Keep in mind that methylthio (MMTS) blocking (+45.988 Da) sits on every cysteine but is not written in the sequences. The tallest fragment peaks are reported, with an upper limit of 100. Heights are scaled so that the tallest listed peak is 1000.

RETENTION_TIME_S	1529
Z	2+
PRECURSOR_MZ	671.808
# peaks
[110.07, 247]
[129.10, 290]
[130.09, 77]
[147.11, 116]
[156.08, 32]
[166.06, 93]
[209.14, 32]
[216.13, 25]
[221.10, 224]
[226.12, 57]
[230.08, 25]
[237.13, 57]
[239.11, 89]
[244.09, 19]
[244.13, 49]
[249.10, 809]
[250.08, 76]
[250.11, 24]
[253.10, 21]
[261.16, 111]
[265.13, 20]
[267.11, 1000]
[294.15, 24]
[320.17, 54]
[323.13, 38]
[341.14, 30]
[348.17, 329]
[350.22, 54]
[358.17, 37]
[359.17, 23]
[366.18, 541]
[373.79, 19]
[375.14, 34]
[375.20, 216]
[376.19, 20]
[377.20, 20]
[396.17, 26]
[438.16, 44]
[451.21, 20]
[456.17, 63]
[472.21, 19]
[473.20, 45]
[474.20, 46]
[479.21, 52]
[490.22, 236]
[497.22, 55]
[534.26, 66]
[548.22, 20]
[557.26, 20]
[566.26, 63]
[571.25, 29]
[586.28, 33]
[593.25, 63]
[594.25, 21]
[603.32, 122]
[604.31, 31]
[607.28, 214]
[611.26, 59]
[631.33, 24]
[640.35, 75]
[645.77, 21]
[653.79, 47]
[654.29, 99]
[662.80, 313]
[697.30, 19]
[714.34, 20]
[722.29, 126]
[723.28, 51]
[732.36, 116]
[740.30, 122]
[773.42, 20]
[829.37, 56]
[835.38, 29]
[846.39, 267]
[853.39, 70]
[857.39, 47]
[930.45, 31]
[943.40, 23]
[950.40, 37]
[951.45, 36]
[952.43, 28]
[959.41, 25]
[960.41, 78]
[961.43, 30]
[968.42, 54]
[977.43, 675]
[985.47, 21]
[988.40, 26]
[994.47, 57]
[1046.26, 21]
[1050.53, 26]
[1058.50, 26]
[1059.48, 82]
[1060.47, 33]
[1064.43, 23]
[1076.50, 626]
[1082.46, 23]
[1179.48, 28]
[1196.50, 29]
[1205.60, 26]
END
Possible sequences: {"EHVMNEIDNNK": 0.99}
Mods: none; Protein match: Nucleobindin-2 (Nucb2, Q9JI85); Species: Rattus norvegicus; Residues whose order the peaks leave open: none
Interpreted peaks:
- 267.11: b(2)
- 249.10: b(2)-18
- 977.43: y(8)
- 1076.50: y(9)
- 366.18: b(3)
- 348.17: b(3)-18
- 662.80: p-18^2+
- 129.10: y(1)-18
- 846.39: y(7)
- 110.07: immonium H
- 490.22: y(4)
- 375.20: y(3)
- 607.28: y(10)^2+
- 722.29: b(6)-18
- 740.30: b(6)
- 603.32: y(5)
- 732.36: y(6)
- 147.11: y(1)
- 261.16: y(2)
- 239.11: a(2)
- 1059.48: y(9)-17
- 960.41: y(8)-17
- 130.09: y(1)-17
- 853.39: b(7)
- 593.25: b(5)-18
- 611.26: b(5)
- 237.13: int(HV)
- 829.37: y(7)-17
- 497.22: b(4)
- 968.42: b(8)
- 479.21: b(4)-18
- 723.28: b(6)-17
- 244.13: y(2)-17
- 474.20: int(VMNE)
- 473.20: y(4)-17
- 358.17: y(3)-17
- 950.40: b(8)-18
- 586.28: y(5)-17
- 209.14: int(HV-28)
- 835.38: b(7)-18
- 1196.50: b(10)
- 1179.48: b(10)-17
- 1058.50: y(9)-18
- 230.08: int(DN)
- 959.41: y(8)-18
- 1064.43: b(9)-18
- 1082.46: b(9)
- 714.34: y(6)-18
- 244.09: int(NE)
- 472.21: int(NEID)

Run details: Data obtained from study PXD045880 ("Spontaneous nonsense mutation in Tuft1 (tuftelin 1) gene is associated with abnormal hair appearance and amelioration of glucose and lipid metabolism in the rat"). Taxonomy: Rattus norvegicus. Proteins were digested with trypsin. For these measurements the instrument was Orbitrap Exploris 480 and fragmentation was done by HCD.